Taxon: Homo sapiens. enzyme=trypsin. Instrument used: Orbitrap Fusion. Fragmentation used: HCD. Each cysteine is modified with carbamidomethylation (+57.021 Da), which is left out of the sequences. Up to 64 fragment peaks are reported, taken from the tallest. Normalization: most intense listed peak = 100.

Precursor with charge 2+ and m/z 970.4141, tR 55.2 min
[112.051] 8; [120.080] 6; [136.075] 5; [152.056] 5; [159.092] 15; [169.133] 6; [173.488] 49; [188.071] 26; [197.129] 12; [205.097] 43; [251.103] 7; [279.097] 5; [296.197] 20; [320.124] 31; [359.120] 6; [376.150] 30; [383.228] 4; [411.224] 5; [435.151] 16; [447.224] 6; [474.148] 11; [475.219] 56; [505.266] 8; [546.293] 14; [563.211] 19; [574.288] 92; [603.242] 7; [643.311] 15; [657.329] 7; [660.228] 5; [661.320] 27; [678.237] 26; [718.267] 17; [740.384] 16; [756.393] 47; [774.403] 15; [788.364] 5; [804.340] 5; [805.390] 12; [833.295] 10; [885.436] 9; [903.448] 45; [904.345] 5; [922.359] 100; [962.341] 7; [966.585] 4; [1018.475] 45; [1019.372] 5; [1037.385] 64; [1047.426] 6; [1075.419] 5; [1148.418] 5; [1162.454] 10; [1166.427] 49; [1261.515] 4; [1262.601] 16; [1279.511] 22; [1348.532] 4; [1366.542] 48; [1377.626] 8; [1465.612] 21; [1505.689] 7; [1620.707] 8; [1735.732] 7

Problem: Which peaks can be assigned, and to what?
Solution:
205.097 y1
320.124 y2
435.151 y3
563.211 y4
678.237 y5
922.359 y7
1037.385 y8
1166.427 y9
1279.511 y10
1366.542 y11
1465.612 y12
279.097 b2
376.150 b3
475.219 b4
574.288 b5
661.320 b6
774.403 b7
903.448 b8
1018.475 b9
1262.601 b11
1377.626 b12
1505.689 b13
1620.707 b14
1735.732 b15
660.228 y5-H2O
904.345 y7-H2O
1019.372 y8-H2O
1148.418 y9-H2O
1348.532 y11-H2O
643.311 b6-H2O
756.393 b7-H2O
885.436 b8-H2O
251.103 a2
447.224 a4
546.293 a5
169.133 int PV-CO
197.129 int PV
296.197 int PVV
359.120 int DQD
383.228 int PVVS
474.148 int DQDD
603.242 int PFDQD
718.267 int PFDQDD
120.080 immonium F
136.075 immonium Y
159.092 immonium W

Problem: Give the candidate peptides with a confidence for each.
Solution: DYPVVSIEDPFDQDDW
Assignment confidence: 0.99
Not ruled out: none close

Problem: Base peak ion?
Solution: The peak at m/z 922.359 is assigned to y7, which represents the last 7 residues (PFDQDDW), charge 1+.

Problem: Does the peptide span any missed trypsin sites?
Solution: No missed sites.